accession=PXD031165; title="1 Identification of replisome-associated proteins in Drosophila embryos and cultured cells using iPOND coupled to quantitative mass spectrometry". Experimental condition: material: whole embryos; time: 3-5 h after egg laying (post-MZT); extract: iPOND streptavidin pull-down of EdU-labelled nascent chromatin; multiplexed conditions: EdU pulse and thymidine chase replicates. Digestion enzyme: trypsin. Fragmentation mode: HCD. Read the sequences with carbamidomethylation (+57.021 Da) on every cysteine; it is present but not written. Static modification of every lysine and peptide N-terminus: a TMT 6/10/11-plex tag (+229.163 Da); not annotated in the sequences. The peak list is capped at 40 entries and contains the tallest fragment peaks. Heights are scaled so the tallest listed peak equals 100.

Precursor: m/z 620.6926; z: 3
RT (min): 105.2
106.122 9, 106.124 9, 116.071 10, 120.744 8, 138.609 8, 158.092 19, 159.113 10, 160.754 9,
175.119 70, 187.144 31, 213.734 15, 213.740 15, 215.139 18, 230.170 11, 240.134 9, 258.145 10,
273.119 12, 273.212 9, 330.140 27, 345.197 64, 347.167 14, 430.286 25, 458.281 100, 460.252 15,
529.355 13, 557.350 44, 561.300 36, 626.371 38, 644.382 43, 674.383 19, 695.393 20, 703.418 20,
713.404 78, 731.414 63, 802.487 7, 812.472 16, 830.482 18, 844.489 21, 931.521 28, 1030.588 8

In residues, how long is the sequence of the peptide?
The peptide is 16 residues long.

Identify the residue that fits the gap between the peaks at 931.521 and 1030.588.
The two peaks differ by 99.067; this matches valine (V), residue mass 99.068.

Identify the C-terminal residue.
R (arginine).

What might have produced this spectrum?
DLVSSVVSGLLTIGDR
Probability correct: 99%
Not ruled out: none

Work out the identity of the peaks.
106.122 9 ?, 106.124 9 ?, 116.071 10 ?, 120.744 8 ?, 138.609 8 ?, 158.092 19 y1-NH3+, 159.113 10 ?, 160.754 9 ?,
175.119 70 y1+, 187.144 31 internal-LT-CO, 213.734 15 ?, 213.740 15 ?, 215.139 18 internal-LT, 230.170 11 intact tag, 240.134 9 internal-SGL-H2O, 258.145 10 internal-SGL,
273.119 12 y2-NH3+, 273.212 9 ?, 330.140 27 y3-NH3+, 345.197 64 b1+, 347.167 14 y3+, 430.286 25 a2+, 458.281 100 b2+, 460.252 15 y4+,
529.355 13 a3+, 557.350 44 b3+, 561.300 36 y5+, 626.371 38 b4-H2O+, 644.382 43 b4+, 674.383 19 y6+, 695.393 20 ?, 703.418 20 a5+,
713.404 78 b5-H2O+, 731.414 63 b5+, 802.487 7 a6+, 812.472 16 b6-H2O+, 830.482 18 b6+, 844.489 21 y8+, 931.521 28 y9+, 1030.588 8 y10+